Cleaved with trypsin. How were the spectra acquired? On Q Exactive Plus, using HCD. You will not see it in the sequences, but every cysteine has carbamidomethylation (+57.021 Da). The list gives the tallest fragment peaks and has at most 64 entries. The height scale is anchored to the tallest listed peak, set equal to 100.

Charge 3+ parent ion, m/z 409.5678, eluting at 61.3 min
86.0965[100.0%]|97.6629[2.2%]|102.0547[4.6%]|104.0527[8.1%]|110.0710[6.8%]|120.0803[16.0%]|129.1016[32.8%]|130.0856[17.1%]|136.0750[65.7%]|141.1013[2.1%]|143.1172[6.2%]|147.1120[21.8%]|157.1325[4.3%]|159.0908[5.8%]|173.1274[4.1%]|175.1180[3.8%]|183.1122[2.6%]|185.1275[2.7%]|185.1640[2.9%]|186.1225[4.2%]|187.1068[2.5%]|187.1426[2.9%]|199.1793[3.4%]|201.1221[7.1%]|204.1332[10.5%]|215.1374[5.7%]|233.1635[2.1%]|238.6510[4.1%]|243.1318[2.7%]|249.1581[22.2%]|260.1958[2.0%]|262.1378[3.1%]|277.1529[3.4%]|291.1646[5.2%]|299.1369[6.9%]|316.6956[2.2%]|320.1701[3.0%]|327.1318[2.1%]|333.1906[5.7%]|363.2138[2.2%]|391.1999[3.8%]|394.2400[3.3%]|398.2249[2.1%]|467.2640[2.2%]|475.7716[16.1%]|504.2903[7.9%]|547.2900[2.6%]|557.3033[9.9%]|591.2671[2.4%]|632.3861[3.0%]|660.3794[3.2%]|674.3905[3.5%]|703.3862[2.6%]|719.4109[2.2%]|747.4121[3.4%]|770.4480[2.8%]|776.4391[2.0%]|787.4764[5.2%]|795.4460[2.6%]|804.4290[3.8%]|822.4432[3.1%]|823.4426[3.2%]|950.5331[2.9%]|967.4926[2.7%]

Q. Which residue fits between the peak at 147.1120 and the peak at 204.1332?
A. Taking the difference yields 57.0212, in agreement with glycine (G), residue mass 57.0215.

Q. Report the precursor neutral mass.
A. Using (m/z − 1.00728) × 3, the mass is 1225.682 Da.

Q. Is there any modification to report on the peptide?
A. None.

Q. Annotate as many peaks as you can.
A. y1 +K (147.1120), y2 +G (204.1332), y3 +S (291.1646), y6 +RNL (674.3905), y7 +L (787.4764), y7^2 (394.2400), y8 +Y (950.5331), y8^2 (475.7716), y9^2 +Y (557.3033), b2 +LY (277.1529), b6 (823.4426), y1-18 (129.1016), y1-17 (130.0856), y2-18 (186.1225), y2-17 (187.1068), y7-17 (770.4480), a2 (249.1581), a6 (795.4460), int LS-28 (173.1274), int LS-18 (183.1122), int LS (201.1221), int YY-28 (299.1369), int YY (327.1318), L/I immonium (86.0965), Y immonium (136.0750)

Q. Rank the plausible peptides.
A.
1. LYYLRNLSGK 99%

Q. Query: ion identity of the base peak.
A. m/z 86.0965 is identified as L/I immonium, representing the immonium ion of leucine or isoleucine.

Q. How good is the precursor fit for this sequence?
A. Theoretical m/z 409.5679; mass error -0.3 ppm.

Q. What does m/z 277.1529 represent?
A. m/z 277.1529 represents b2, namely the first 2 residues (LY), charge 1+.